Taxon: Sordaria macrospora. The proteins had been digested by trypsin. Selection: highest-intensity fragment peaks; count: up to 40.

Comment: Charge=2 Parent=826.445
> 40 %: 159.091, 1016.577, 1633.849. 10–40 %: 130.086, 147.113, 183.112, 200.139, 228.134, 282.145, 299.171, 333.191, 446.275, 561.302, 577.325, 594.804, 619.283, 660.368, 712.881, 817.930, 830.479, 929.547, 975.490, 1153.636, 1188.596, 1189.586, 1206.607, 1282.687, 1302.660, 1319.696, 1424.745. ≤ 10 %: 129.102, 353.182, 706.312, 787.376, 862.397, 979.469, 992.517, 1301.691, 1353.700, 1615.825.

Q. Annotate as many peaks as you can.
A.
- 147.11: y1 +K
- 333.19: y2 +W
- 446.28: y3 +L
- 561.30: y4 +D
- 660.37: y5 +V
- 830.48: y7 +GL
- 929.55: y8 +V
- 1016.58: y9 +S
- 1153.64: y10 +H
- 577.33: y10^2+
- 1282.69: y11 +E
- 1353.70: y12 +A
- 1424.75: y13 +A
- 712.88: y13^2+
- 228.13: b2 +QV
- 299.17: b3 +A
- 992.52: b10
- 1206.61: b12 +VD
- 1319.70: b13 +L
- 129.10: y1-H2O
- 130.09: y1-NH3
- 282.15: b3-NH3
- 353.18: b4-NH3
- 619.28: b6-NH3
- 706.31: b7-NH3
- 862.40: b9-NH3
- 975.49: b10-NH3
- 1188.60: b12-H2O
- 1189.59: b12-NH3
- 594.80: b12-H2O^2+
- 1301.69: b13-H2O
- 1302.66: b13-NH3
- 200.14: a2
- 817.93: parent-NH3^2+
- 159.09: imm W

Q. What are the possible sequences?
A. QVAAEHSVGLVDLWK - secure, 99%

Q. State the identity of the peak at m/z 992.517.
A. You are looking at b10 at m/z 992.517, which corresponds to the first 10 residues (QVAAEHSVGL), charge 1+.

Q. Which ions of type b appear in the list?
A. b2, b3, b10, b12 and b13.

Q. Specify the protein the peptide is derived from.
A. SGNH hydrolase-type esterase domain-containing protein (SMACR_08835, A0A8S8ZB01), residues 201 to 215.